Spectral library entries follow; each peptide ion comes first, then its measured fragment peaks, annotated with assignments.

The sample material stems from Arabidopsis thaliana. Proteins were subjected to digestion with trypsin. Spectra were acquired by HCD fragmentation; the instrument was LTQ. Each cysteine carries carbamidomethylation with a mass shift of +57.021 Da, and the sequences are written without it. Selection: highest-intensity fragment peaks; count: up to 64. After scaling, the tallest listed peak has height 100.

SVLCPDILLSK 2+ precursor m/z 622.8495
- 101.071/10
- 104.053/6
- 110.071/22
- 120.081/46
- 127.086/7
- 129.102/28 = y1-H2O
- 130.065/10
- 130.086/13 = y1-NH3
- 131.118/34
- 133.043/21 = imm C(cam)
- 136.076/39
- 143.118/15
- 147.113/24 = y1
- 157.133/12
- 159.092/20
- 159.113/100 = a2
- 166.086/6
- 171.113/9
- 173.129/17
- 175.119/10
- 182.081/7
- 183.149/10
- 185.091/8
- 185.129/8
- 185.165/9
- 187.107/78 = b2
- 187.144/9
- 197.129/10
- 199.180/6
- 201.123/20
- 202.082/6
- 213.087/24
- 215.139/9
- 229.118/7
- 234.145/10 = y2
- 237.123/15
- 242.150/6
- 246.126/15
- 257.096/10
- 265.118/8
- 274.122/41
- 282.181/6 = b3-H2O
- 284.159/14
- 294.180/9
- 300.192/21 = b3
- 311.171/6
- 317.218/6
- 326.171/18 = int(PDI)
- 347.228/10 = y3
- 360.153/7
- 382.209/9
- 393.242/8 = y7^2
- 439.255/14 = int(PDIL)
- 460.311/10 = y4
- 473.256/12 = y8^2
- 552.341/8 = int(PDILL)
- 573.396/10 = y5
- 599.290/8
- 606.326/8
- 654.269/8
- 712.368/6
- 785.477/84 = y7
- 945.506/25 = y8
- 1058.594/19 = y9
Estimated confidence: secure, 99%